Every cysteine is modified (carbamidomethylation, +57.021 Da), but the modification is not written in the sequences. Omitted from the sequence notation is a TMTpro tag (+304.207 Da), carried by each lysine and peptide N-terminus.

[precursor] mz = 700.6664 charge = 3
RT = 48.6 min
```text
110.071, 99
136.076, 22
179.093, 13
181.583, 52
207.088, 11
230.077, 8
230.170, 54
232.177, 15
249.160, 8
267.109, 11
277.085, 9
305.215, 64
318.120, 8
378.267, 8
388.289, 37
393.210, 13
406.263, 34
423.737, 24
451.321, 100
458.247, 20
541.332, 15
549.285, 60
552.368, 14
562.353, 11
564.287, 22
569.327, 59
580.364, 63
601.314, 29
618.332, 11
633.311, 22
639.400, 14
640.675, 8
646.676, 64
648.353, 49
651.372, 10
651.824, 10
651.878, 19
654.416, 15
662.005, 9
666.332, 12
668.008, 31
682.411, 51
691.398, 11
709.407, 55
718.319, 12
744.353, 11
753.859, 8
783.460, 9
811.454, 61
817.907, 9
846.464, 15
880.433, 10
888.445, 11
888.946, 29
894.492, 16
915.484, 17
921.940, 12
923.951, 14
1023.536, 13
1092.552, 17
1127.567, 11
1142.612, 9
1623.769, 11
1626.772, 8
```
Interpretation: TYIEM[+15.9949]ES[+79.9663]HEEK
How sure: 0.99
Formula: C75[13C]14H141N16[15N]4O33PS
Share of listed intensity explained: 53%
Bond coverage: 8 of 10
From protein: Coatomer subunit delta (PF3D7_1134800, Q8II16)
Location: 133-143
Protein's organism: Plasmodium falciparum
Order not fixed by the main ion series: M5-S7
Fragment ions: 451.32 y1+, 580.36 y2+, 709.41 y3+, 846.46 y4+, 423.74 y4++, 406.26 b1+, 569.33 b2+, 682.41 b3+, 811.45 b4+, 562.35 y2-H2O+, 691.40 y3-H2O+, 915.48 y5-H3PO4+, 458.25 y5-H3PO4++, 894.49 b5-CH4SO+, 1023.54 b6-CH4SO+, 378.27 a1+, 541.33 a2+, 654.42 a3+, 783.46 a4+, 668.01 precursor-H3PO4+++, 267.11 int. HE, 277.09 int. EM[+15.9949], 110.07 imm(H), 136.08 imm(Y), 305.22 cleaved tag

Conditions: The biological source of the sample is Plasmodium falciparum 3D7. The sample: strain: 3D7; material: schizonts; treatment: compound 2 for 2 h then washout for 15 min; extract: phosphopeptides (SMOAC TiO2 and Fe-NTA), high pH reversed-phase fraction; tmt mix: PKG-GFP control, pkg T695A and pkg T695E lines (rapamycin treated), 3 biological x 2 technical replicates; fraction: 4. Proteins were cut into peptides with trypsin. Spectra were acquired by HCD fragmentation; the instrument was Orbitrap Eclipse.